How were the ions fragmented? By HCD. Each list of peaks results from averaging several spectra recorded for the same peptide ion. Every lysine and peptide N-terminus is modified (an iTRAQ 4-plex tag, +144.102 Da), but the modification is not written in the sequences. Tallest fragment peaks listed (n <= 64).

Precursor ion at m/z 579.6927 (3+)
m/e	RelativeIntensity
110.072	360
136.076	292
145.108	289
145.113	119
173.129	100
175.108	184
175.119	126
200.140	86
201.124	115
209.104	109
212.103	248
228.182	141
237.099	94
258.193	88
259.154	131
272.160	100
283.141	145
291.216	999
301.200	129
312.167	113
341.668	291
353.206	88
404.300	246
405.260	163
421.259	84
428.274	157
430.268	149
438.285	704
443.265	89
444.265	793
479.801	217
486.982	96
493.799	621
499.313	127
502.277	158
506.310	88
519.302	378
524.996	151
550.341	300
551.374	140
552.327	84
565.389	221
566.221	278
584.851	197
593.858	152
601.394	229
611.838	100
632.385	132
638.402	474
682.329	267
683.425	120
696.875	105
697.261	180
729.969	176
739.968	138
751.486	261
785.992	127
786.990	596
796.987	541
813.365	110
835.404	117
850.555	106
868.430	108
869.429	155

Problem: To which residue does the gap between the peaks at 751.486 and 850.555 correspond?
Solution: The gap equals 99.069 and corresponds to valine (V), which has a residue mass of 99.068.

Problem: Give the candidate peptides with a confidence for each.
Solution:
  NINKEVLSIFK, 99%

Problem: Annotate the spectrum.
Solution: 145.11 cleaved tag; 259.15 b1; 291.22 y1; 421.26 y2-NH3; 438.29 y2; 444.27 b5(2+); 493.80 b6(2+); 550.34 b7(2+); 551.37 y3; 584.85 b8-H2O(2+); 593.86 b8(2+); 638.40 y4; 683.43 y9(2+); 739.97 y10(2+); 751.49 y5; 850.56 y6

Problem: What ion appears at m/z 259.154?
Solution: The peak at m/z 259.154 is assigned to b1, which represents the first residue (N), charge 1+.

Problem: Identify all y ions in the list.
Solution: y1, y2, y3, y4, y5, y6, y9 and y10.